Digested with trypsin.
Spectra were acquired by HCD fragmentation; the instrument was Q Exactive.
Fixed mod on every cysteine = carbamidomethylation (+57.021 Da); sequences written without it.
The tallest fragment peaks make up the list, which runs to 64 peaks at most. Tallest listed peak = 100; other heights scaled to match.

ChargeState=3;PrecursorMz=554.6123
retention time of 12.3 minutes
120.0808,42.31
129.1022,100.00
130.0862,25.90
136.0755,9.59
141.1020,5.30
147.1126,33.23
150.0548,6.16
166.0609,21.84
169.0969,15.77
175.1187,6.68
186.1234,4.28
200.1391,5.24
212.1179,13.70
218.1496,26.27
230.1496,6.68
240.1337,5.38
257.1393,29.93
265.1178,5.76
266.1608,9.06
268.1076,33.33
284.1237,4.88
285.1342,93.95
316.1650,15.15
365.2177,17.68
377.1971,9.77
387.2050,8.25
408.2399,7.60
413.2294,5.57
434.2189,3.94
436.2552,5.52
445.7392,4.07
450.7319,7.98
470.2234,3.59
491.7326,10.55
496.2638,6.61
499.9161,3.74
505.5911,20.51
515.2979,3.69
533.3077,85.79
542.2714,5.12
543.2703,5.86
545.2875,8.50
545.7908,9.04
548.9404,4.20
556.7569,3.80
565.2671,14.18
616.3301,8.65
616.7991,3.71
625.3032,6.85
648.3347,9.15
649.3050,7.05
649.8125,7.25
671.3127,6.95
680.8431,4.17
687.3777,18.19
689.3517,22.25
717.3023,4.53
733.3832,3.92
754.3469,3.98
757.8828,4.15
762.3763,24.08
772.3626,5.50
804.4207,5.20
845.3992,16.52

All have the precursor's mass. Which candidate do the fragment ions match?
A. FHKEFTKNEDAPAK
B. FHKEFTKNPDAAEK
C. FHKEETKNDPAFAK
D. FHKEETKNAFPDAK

FHKEETKNDPAFAK, choice C.

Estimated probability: 99%
Ion assignments: 120.0808 -> Imm-F, 129.1022 -> y1-H2O, 130.0862 -> y1-NH3, 141.1020 -> internal PA-CO, 147.1126 -> y1, 169.0969 -> internal PA, 200.1391 -> y2-H2O, 218.1496 -> y2, 230.1496 -> internal TK, 257.1393 -> a2, 266.1608 -> internal HK, 284.1237 -> internal DPA, 285.1342 -> b2, 316.1650 -> internal PAF, 365.2177 -> y3, 387.2050 -> internal PAFA, 413.2294 -> b3, 436.2552 -> y4, 445.7392 -> y8(2+), 450.7319 -> b7(2+), 496.2638 -> y9(2+), 505.5911 -> y13(3+), 533.3077 -> y5, 542.2714 -> b4, 548.9404 -> parent-NH3(3+), 556.7569 -> b9-NH3(2+), 565.2671 -> b9(2+), 625.3032 -> y11(2+), 648.3347 -> y6, 649.3050 -> b11(2+), 649.8125 -> b11(2+)+i, 671.3127 -> b5, 680.8431 -> y12-NH3(2+), 689.3517 -> y12(2+), 754.3469 -> b6-H2O, 757.8828 -> y13(2+), 762.3763 -> y7, 772.3626 -> b6